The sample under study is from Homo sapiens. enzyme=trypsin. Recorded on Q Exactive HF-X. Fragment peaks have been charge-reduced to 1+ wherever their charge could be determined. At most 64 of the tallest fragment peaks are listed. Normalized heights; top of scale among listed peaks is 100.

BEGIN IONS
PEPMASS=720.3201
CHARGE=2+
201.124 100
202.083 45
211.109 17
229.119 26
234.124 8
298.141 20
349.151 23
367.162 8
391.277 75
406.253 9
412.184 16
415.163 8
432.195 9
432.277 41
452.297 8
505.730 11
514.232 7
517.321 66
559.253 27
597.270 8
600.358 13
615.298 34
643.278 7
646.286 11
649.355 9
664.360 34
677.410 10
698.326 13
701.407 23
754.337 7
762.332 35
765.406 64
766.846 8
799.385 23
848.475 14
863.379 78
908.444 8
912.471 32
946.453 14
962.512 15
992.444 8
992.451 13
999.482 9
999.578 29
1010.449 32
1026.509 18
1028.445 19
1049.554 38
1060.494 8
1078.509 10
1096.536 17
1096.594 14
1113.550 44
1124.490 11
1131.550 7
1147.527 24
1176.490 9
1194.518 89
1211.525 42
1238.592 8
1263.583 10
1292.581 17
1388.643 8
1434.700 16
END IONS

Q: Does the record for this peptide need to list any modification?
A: Yes (oxidation on M7, phosphorylation on S9 and a heavy SILAC label on R12).

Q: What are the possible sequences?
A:
1) EVSNFTM(+15.99)GS(+79.97)PLR(+6.02) [0.99]

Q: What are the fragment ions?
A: 201.124 a2; 202.083 int(SN); 211.109 b2-H2O; 229.119 b2; 298.141 b3-H2O; 349.151 int(SNF); 391.277 y3; 412.184 b4-H2O; 432.195 y7^2; 505.730 y8^2; 517.321 y5-H3PO4; 559.253 b5-H2O; 615.298 y5; 664.360 y6-H3PO4; 762.332 y6; 765.406 y7-H3PO4; 799.385 y7-CH4SO; 863.379 y7; 912.471 y8-H3PO4; 946.453 y8-CH4SO; 992.444 y8-H2O; 1010.449 y8; 1026.509 y9-H3PO4; 1060.494 y9-CH4SO; 1113.550 y10-H3PO4; 1124.490 y9; 1147.527 y10-CH4SO; 1211.525 y10; 1292.581 y11-H2O